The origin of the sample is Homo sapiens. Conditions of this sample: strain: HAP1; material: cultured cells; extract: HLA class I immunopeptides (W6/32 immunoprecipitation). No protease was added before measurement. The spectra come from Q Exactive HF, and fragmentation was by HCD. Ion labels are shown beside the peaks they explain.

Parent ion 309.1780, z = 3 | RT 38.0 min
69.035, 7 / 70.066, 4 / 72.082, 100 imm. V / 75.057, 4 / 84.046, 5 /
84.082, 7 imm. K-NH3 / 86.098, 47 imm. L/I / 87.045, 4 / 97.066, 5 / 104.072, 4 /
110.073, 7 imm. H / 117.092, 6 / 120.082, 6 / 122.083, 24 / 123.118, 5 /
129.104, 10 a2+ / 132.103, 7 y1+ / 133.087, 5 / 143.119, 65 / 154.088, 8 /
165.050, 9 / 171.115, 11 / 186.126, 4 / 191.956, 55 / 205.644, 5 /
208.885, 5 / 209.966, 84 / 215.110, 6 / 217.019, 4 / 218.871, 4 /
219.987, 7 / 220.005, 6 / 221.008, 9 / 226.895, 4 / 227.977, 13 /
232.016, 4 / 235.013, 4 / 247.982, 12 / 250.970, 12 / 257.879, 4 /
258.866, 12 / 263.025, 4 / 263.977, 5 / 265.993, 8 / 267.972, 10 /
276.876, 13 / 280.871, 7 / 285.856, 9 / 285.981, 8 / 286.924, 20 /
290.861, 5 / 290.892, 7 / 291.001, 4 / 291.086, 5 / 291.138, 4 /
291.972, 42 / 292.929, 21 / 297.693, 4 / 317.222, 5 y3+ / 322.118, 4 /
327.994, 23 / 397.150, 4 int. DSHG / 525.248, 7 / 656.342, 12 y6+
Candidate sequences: {"VGIDSHGKL": "90%"}
Error: +10.0 ppm
Share of listed intensity explained: 24%
Backbone bonds with an ion: 3 of 8
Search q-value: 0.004
Species: Homo sapiens
Observed mass: 924.512 Da